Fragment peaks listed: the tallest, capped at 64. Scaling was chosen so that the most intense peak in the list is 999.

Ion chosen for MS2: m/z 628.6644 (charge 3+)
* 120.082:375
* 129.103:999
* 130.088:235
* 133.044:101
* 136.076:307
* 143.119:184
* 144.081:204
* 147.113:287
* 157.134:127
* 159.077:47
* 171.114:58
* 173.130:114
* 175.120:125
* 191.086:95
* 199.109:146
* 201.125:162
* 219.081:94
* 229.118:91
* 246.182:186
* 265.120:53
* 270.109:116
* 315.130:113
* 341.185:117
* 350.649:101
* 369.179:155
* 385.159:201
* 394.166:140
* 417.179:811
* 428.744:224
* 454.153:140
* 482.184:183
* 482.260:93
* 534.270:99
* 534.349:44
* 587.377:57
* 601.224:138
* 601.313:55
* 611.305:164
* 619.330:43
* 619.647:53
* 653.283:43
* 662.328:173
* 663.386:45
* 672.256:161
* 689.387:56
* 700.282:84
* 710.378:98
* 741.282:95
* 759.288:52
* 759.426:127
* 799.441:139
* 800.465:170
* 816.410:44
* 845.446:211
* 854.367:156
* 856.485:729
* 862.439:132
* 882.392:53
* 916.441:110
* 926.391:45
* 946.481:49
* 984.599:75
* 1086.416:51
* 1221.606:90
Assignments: 147.113 y1 +K, 246.182 y2 +V, 587.377 y5 +VLE, 759.426 y7 +GD, 856.485 y8 +P, 428.744 y8++, 482.184 b4, 315.130 b5++ +F, 700.282 b6 +A, 350.649 b6++, 394.166 b7++ +S, 129.103 y1-H2O, 130.088 y1-NH3, 385.159 b7-H2O++, 882.392 b8-H2O, 270.109 PGD internal, 369.179 PGDV internal, 482.260 PGDVL internal, 611.305 PGDVLE internal, 120.082 imm(F)
Matches:
- M(+15.99)S(-18.01)QHFASLKPGDVLEVK | 0.85
Modifications: oxidation on M1 and dehydration on S2 | Molecular formula: C84H134N22O25S | Calculated monoisotopic mass: 1882.9611 Da | Error: +5.4 ppm | Cleavages seen: 9 of 16 | Order taken from the database: M1-H4, L8-K9, G11-D12, V13-E15

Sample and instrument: This sample is of Arabidopsis thaliana origin. The sample: strain: Col-0; genotype: wild type; material: seedlings (cotyledons); treatment: lincomycin; time: 6 days after sowing; extract: soluble protein fraction. Digestion enzyme: trypsin. Measurements were performed with Q Exactive as the instrument.